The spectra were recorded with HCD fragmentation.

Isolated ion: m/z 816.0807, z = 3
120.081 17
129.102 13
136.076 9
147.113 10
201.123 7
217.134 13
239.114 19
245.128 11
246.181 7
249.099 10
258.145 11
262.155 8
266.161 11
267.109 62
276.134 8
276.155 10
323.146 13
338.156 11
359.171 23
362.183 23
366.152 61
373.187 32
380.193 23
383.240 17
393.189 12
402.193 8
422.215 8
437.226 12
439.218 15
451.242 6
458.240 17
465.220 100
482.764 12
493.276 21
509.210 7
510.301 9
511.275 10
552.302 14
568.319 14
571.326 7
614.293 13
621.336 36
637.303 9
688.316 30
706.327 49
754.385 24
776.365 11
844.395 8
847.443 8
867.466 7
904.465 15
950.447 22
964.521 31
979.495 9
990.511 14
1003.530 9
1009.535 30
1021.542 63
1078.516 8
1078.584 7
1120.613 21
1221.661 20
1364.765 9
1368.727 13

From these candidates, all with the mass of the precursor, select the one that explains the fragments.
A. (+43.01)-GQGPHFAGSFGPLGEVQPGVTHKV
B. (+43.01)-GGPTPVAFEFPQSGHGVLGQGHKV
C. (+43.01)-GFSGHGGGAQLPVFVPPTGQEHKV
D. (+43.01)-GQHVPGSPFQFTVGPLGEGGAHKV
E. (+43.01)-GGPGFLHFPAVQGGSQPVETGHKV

Pick D, (+43.01)-GQHVPGSPFQFTVGPLGEGGAHKV.

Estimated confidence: 99%
Fragment ions: 465.220 = b4+, 1021.542 = y11+, 366.152 = b3+, 706.327 = b7+, 373.187 = PFQ internal, 964.521 = y10+, 688.316 = b7-H2O+, 754.385 = y8+, 950.447 = b9+, 1120.613 = y12+, 1221.661 = y13+, 120.081 = imm(F), 383.240 = y3+, 568.319 = y6+, 323.146 = GGAH internal, 217.134 = PF-CO internal, 1368.727 = y14+, 614.293 = PGSPFQ internal, 393.189 = b8-H2O++, 482.764 = y10++, 437.226 = a4+, 266.161 = HK internal, 338.156 = a3+, 258.145 = TVG internal, 245.128 = PF internal, 511.275 = y11++, 1003.530 = y11-H2O+, 402.193 = b8++, 1078.516 = b10+, 276.134 = FQ internal, 867.466 = y9+, 246.181 = y2+, 201.123 = TV internal